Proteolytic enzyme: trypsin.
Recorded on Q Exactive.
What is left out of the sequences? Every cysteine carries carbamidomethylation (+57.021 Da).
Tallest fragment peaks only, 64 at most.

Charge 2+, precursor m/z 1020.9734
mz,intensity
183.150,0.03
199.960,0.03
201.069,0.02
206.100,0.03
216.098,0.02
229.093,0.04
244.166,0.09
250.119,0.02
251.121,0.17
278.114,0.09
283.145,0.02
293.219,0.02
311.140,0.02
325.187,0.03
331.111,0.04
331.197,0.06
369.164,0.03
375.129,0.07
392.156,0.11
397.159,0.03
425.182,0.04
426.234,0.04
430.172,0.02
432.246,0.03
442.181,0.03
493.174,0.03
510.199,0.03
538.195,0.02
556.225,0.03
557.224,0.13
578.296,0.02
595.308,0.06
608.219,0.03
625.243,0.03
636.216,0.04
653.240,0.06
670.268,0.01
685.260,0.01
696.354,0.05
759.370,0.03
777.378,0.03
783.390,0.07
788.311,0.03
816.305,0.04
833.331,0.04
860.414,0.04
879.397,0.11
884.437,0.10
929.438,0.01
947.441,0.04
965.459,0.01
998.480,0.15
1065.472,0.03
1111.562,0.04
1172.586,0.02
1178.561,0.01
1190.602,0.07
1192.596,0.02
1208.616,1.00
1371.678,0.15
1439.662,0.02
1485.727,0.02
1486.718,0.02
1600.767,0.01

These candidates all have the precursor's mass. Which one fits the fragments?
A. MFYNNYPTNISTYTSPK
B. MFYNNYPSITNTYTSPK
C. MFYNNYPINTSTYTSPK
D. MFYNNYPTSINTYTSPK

C, peptide MFYNNYPINTSTYTSPK. Matches among the b and y ions: 14 for A, 13 for B, 16 for C and 13 for D.

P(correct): 99%
Ions assigned:
| m/z | ion |
|---|---|
| 216.098 | int. NT |
| 229.093 | int. NN |
| 244.166 | y(2) |
| 250.119 | int. YN-CO |
| 251.121 | a(2) |
| 278.114 | int. YN |
| 283.145 | int. FY-CO |
| 311.140 | int. FY |
| 325.187 | int. PIN |
| 331.197 | y(3) |
| 392.156 | int. YNN |
| 425.182 | int. FYN |
| 426.234 | int. PINT |
| 432.246 | y(4) |
| 442.181 | b(3) |
| 556.225 | b(4) |
| 595.308 | y(5) |
| 653.240 | b(5)-NH3 |
| 670.268 | b(5) |
| 696.354 | y(6) |
| 783.390 | y(7) |
| 816.305 | b(6)-NH3 |
| 833.331 | b(6) |
| 884.437 | y(8) |
| 998.480 | y(9) |
| 1111.562 | y(10) |
| 1190.602 | y(11)-H2O |
| 1208.616 | y(11) |
| 1371.678 | y(12) |
| 1485.727 | y(13) |
| 1486.718 | y(13) iso1 |